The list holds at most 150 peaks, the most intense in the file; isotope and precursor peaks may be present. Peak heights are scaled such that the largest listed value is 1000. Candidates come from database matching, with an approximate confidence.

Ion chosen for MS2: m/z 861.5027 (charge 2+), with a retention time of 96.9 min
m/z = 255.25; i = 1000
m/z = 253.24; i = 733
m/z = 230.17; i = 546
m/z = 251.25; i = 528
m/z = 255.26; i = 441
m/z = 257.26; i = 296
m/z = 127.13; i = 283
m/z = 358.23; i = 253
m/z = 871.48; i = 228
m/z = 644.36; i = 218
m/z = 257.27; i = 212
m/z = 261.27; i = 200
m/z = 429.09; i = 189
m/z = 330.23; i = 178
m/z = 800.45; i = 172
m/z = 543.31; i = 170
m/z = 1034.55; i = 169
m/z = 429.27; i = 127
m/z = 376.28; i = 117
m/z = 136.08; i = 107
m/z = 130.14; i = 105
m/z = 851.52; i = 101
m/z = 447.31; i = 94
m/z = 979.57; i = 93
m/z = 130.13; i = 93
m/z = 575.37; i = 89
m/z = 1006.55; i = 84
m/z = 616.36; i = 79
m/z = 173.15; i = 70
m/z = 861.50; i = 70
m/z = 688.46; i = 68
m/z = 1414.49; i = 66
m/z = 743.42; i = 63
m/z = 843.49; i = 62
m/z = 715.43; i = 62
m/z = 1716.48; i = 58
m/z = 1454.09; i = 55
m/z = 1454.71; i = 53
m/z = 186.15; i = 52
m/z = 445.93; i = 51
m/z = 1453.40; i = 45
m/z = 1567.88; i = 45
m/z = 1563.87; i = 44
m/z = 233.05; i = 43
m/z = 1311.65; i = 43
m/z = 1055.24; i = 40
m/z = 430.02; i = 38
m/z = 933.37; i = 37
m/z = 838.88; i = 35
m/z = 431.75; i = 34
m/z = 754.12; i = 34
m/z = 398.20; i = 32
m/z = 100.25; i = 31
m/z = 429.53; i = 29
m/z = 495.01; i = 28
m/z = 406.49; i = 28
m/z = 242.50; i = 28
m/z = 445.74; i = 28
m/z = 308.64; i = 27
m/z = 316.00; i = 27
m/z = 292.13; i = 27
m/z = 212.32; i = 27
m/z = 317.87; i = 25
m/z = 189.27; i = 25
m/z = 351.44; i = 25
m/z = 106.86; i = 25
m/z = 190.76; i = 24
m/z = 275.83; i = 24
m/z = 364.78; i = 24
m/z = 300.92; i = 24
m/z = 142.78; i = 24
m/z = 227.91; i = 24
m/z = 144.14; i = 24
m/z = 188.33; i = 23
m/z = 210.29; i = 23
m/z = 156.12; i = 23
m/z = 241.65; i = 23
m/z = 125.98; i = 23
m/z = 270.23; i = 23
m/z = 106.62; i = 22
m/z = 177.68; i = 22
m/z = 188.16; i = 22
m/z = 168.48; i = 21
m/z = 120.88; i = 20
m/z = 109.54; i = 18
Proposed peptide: (tmt)-QANTVGAYIQAK(tmt)
P(correct): 99%
PTMs: a TMT 6/10/11-plex tag on the N-terminus and a TMT 6/10/11-plex tag on K12; Formula: C71[13C]8H130N18[15N]2O22; Intensity explained: 41%; Bond coverage: 11 of 11; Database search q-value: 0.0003; Protein: Actinin alpha 4 (A0A3Q2DD20); Protein's organism: Cyprinodon variegatus; Residues the ladder does not order: none
Fragment matches: 376.28: y1 | 447.31: y2 | 575.37: y3 | 688.46: y4 | 851.52: y5 | 979.57: y7 | 358.23: b1 | 429.27: b2 | 543.31: b3 | 644.36: b4 | 743.42: b5 | 800.45: b6 | 871.48: b7 | 1034.55: b8 | 330.23: a1 | 616.36: a4 | 715.43: a5 | 843.49: a7 | 1006.55: a8 | 861.50: precursor++ | 292.13: GAY internal | 136.08: Imm-Y | 230.17: whole tag | 127.13: tag reporter | 130.13: tag reporter | 130.14: tag reporter

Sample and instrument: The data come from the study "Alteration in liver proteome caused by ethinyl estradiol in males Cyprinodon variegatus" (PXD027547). Sampled organism(s): Cyprinodon variegatus. The proteins underwent trypsin digestion. Instrument of acquisition: LTQ Orbitrap Elite.